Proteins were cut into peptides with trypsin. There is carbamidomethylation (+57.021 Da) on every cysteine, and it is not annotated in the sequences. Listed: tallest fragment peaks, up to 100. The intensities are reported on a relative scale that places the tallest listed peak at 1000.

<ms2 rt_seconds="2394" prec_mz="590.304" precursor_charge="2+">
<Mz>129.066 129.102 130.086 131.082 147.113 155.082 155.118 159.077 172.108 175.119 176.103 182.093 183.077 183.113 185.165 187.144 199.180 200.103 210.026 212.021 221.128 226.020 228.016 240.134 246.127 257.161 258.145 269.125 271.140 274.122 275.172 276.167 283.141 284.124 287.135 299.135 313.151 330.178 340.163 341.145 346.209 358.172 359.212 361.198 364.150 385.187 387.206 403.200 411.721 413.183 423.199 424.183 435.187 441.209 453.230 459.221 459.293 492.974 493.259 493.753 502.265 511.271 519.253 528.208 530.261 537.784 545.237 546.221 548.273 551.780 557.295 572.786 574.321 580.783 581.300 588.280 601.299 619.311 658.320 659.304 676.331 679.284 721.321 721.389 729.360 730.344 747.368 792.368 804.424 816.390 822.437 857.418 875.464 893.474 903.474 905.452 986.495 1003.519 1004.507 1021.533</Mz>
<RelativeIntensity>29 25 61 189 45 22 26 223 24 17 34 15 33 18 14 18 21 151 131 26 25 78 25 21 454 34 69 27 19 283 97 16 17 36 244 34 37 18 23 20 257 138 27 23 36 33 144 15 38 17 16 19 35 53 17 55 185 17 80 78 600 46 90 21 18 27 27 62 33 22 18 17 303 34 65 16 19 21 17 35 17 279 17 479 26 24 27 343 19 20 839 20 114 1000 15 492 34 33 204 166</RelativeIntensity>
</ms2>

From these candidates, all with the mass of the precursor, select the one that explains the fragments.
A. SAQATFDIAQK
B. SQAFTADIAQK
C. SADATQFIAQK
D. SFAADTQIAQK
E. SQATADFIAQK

Answer: A
Matches among the b and y ions: 17 for A, 9 for B, 9 for C, 6 for D and 11 for E.

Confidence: near certain
Fragment annotation:
- 129.10: y1-H2O
- 130.09: y1-NH3
- 131.08: a2
- 147.11: y1
- 159.08: b2
- 172.11: internal AQ-CO
- 200.10: internal AQ
- 257.16: y2-H2O
- 258.15: y2-NH3
- 269.13: b3-H2O
- 271.14: internal AQA
- 275.17: y2
- 287.14: b3
- 330.18: a4
- 340.16: b4-H2O
- 341.15: b4-NH3
- 346.21: y3
- 358.17: b4
- 361.20: y6++
- 364.15: internal TFD
- 411.72: y7++
- 435.19: internal ATFD
- 441.21: b5-H2O
- 459.22: b5
- 459.29: y4
- 502.27: y9-H2O++
- 511.27: y9++
- 537.78: y10-H2O++
- 557.30: y5-NH3
- 574.32: y5
- 581.30: parent-H2O++
- 588.28: b6-H2O
- 721.32: b7
- 721.39: y6
- 804.42: y7-H2O
- 816.39: b8-H2O
- 822.44: y7
- 875.46: y8-H2O
- 893.47: y8
- 1003.52: y9-H2O
- 1004.51: y9-NH3
- 1021.53: y9